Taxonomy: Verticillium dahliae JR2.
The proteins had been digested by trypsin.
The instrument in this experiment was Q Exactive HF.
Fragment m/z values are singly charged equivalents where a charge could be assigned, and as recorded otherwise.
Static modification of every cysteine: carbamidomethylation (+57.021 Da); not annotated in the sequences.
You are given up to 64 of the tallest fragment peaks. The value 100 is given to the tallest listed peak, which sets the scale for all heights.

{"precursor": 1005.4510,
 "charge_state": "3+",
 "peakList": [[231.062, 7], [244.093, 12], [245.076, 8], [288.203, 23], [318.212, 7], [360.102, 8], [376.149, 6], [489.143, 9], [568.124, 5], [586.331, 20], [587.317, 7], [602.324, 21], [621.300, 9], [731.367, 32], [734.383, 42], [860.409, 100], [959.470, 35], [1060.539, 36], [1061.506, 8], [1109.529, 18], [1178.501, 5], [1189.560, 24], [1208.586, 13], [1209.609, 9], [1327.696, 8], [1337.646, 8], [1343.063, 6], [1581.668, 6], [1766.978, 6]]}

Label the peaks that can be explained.
- y2 +LR, 288.203
- y5 +NAE, 602.324
- y6 +E, 731.367
- y7 +E, 860.409
- y8 +V, 959.470
- y10 +ET, 1189.560
- b5, 587.317
- b6 +F, 734.383
- b9 +PYD, 1109.529
- b10 +V, 1208.586
- b11 +E, 1337.646
- int. DD, 231.062
- int. EN, 244.093
- int. ED, 245.076
- int. EDD, 360.102
- int. PYD, 376.149
- int. EEDD, 489.143
- int. PVYNF, 621.300

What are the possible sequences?
- IPVYNFPYDVEEDDEETVEENAELR - 0.99